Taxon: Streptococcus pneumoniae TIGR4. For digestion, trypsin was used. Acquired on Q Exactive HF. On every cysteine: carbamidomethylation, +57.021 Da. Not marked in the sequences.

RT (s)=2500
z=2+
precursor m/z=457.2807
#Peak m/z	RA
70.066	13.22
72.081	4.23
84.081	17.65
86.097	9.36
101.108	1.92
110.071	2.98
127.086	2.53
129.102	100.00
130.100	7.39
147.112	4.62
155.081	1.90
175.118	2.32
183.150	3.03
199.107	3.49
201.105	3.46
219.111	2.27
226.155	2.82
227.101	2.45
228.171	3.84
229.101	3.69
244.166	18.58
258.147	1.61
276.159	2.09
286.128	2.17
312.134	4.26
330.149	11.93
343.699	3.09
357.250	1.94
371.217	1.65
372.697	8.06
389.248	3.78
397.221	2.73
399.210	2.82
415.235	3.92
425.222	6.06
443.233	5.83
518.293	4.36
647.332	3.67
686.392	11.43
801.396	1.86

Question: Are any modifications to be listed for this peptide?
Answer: No, nothing to report.

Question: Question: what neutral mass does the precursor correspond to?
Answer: (m/z − 1.00728) × 2 = 912.547 Da.

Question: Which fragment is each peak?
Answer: 147.11 (y1 +K), 244.17 (y2 +P), 357.25 (y3 +L), 686.39 (y6 +PMT), 343.70 (y6 2+), 228.17 (b2 +VK), 129.10 (y1-H2O), 226.16 (y2-H2O), 330.15 (internal-PMT), 443.23 (internal-PMTL), 70.07 (immonium P), 72.08 (immonium V), 84.08 (immonium K-NH3), 86.10 (immonium L/I), 101.11 (immonium K)

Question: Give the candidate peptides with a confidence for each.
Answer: VKPMTLPK 0.98

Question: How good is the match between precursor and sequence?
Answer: Calculated m/z 457.2806 implies an error of +0.2 ppm.

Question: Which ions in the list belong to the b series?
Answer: b2.